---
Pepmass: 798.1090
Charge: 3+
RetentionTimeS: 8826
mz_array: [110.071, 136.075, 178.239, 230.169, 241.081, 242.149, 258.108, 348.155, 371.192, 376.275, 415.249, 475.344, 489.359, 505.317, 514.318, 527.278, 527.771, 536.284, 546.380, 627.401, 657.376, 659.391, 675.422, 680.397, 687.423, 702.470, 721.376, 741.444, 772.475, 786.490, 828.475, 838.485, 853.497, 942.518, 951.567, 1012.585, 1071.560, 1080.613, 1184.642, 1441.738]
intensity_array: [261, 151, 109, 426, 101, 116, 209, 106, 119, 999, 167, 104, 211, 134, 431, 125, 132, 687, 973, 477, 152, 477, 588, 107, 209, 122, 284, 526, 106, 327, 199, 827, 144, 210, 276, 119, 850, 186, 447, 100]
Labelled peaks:
y1 376.275
y2 489.359
y3 546.380
y4 675.422
y5 838.485
y6 951.567
y7 1080.613
b2 415.249
b3 514.318
b4 627.401
b5 741.444
b6 828.475
b7 942.518
b8 1071.560
b9 1184.642
b11 1441.738
int LQ 242.149
int QE 258.108
int ELQ 371.192
immonium Y 136.075
cleaved tag 230.169
Proposed peptides:
#1 [TMT6plex]-GQVLNSNELQELYEGLK[TMT6plex], probability 0.99
Mods: a TMT 6/10/11-plex tag on the N-terminus and a TMT 6/10/11-plex tag on K17; Precursor mass error: +0.0 ppm; Bonds covered: 15 of 16; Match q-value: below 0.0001; From protein: Pyridoxal kinase (PDXK, A0ABI7XNQ4); Residues: 54-70; Species: Felis catus; Neutral mass: 2391.305 Da; Residues the ladder does not order: G1-Q2

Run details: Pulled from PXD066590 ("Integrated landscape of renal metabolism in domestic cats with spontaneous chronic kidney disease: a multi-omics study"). Organism of origin: Felis catus. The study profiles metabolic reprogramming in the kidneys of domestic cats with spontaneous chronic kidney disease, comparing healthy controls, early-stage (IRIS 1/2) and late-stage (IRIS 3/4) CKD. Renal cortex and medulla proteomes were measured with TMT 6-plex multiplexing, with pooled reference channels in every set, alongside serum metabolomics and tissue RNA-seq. Enzyme: trypsin. Instrument used: Orbitrap Fusion Lumos.